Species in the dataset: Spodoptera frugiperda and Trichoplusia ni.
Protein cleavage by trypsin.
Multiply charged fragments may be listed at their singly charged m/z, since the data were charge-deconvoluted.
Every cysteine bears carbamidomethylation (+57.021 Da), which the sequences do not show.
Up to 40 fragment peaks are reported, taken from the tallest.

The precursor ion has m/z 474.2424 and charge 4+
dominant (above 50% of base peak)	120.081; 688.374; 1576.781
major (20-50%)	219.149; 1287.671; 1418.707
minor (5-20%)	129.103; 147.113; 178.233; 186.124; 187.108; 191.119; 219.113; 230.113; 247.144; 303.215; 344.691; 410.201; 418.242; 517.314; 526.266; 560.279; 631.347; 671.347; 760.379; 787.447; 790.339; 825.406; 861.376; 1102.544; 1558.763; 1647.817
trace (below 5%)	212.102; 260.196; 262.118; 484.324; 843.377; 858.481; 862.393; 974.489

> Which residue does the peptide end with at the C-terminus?
K = lysine.

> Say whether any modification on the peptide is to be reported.
No.

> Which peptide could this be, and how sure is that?
VFAGTMGKEDAVGNVDRK (prob. 0.99)

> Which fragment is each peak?
120.081: immonium F
129.103: y1-H2O
147.113: y1
186.124: int GK
191.119: int FA-CO
212.102: int AGT-H2O
219.113: int FA
219.149: a2
230.113: int AGT
247.144: b2
303.215: y2
344.691: y6++
418.242: y3
517.314: y4
526.266: y15+++
631.347: y5
671.347: y6-NH3
688.374: y6
760.379: y14++
787.447: y7
858.481: y8
1102.544: y10
1287.671: y12
1418.707: y13
1558.763: y15-H2O
1576.781: y15
1647.817: y16

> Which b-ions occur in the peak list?
b2.

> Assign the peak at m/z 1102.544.
m/z 1102.544 is due to y10, that is, the last 10 residues (EDAVGNVDRK), charge 1+.